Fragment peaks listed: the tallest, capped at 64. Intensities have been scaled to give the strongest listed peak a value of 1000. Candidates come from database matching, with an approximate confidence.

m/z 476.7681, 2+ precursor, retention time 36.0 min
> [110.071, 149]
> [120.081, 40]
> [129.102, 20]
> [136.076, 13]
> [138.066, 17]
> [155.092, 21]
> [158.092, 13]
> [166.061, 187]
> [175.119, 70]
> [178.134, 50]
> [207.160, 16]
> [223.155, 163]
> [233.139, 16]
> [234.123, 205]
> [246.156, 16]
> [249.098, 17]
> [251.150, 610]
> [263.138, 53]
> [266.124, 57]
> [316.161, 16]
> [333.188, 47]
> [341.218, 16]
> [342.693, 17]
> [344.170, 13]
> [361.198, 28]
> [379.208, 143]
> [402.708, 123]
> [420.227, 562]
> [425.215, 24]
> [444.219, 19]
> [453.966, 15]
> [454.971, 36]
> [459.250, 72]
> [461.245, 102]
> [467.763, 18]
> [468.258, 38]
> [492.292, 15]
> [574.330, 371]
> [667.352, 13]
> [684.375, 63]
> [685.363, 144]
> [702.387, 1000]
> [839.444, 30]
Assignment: LHQLQSAR (99%)
Modifications: none
Calculated monoisotopic mass: 951.5250 Da
Bonds covered: 7 of 7
Protein match: 2'-5'-oligoadenylate synthase 2 (OAS2, P29728)
Position in protein: 281-288
Precursor neutral mass: 951.522 Da
Order not shown by the fragments: none
Ions assigned:
ion	m/z
y1	175.119
y2	246.156
y3	333.188
y4	461.245
y5	574.330
y6	702.387
y7	839.444
y7^2	420.227
b2	251.150
b3	379.208
b4	492.292
y1-NH3	158.092
y3-NH3	316.161
y4-NH3	444.219
y6-H2O	684.375
y6-NH3	685.363
y6-H2O^2	342.693
b2-H2O	233.139
b3-H2O	361.198
a2	223.155
parent-H2O^2	467.763
parent-NH3^2	468.258
HQ internal	266.124
immonium H	110.071

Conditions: Biological source: Homo sapiens. Fragmentation method: HCD.